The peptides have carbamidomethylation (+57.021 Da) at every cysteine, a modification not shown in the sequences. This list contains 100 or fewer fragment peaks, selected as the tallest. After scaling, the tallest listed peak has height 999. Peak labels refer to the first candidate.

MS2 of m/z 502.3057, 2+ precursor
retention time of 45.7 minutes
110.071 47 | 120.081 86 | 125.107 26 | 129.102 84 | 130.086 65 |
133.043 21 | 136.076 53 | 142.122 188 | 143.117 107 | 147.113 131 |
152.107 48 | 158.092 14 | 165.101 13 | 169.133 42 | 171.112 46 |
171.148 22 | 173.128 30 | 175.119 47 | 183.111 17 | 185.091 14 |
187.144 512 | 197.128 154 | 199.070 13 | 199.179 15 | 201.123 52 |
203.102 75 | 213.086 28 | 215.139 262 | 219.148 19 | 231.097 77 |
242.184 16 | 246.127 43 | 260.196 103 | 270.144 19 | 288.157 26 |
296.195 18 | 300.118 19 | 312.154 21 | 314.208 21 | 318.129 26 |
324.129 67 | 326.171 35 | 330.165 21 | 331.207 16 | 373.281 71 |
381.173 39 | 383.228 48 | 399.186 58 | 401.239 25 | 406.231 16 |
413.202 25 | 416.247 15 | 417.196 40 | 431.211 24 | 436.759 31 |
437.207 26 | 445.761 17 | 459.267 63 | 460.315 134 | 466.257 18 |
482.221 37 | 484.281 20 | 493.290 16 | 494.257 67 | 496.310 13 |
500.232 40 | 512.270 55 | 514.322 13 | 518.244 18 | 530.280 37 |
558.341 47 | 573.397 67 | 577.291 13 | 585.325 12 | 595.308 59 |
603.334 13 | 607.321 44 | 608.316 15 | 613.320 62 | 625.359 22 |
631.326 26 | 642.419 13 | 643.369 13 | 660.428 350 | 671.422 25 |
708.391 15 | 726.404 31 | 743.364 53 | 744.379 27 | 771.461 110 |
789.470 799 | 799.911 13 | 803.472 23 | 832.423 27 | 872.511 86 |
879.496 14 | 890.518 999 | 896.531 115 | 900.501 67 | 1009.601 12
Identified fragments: 147.113 [y1] | 260.196 [y2] | 373.281 [y3] | 460.315 [y4] | 573.397 [y5] | 660.428 [y6] | 789.470 [y7] | 890.518 [y8] | 445.761 [y8++] | 215.139 [b2] | 431.211 [b4] | 631.326 [b6] | 129.102 [y1-H2O] | 130.086 [y1-NH3] | 242.184 [y2-H2O] | 642.419 [y6-H2O] | 771.461 [y7-H2O] | 872.511 [y8-H2O] | 436.759 [y8-H2O++] | 197.128 [b2-H2O] | 326.171 [b3-H2O] | 413.202 [b4-H2O] | 613.320 [b6-H2O] | 726.404 [b7-H2O] | 187.144 [a2] | 603.334 [a6] | 173.128 [int SL-CO] | 183.111 [int SL-H2O] | 201.123 [int SL] | 203.102 [int TE-CO] | 213.086 [int TE-H2O] | 231.097 [int TE] | 270.144 [int SLS-H2O] | 288.157 [int SLS] | 296.195 [int LSL-H2O] | 300.118 [int TES-H2O] | 312.154 [int ESL-H2O] | 314.208 [int LSL] | 318.129 [int TES] | 330.165 [int ESL] | 401.239 [int SLSL] | 417.196 [int ESLS]
Ranked matches:
  ITESLSLLK (confidence 70%)
  ITESLSILK (confidence 30%)
Precursor neutral mass: 1002.597 Da
Likely co-fragmented peptide: AVADHIPQLVQGVR (3+), giving 171.112 [b2] | 175.119 [y1] | 331.207 [y3] | 459.267 [y4] | 607.321 [b6] | 671.422 [y6] | 896.531 [y8]

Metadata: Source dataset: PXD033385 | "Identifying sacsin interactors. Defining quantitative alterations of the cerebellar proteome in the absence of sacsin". The study's record names Homo sapiens and Mus musculus. Sample details: strain: C57BL/6; material: cerebellum; genotype: wild type; extract: whole tissue lysate (8 M urea); method: Orbitrap Exploris 480. The digest was prepared with trypsin. Ion dissociation was performed by HCD.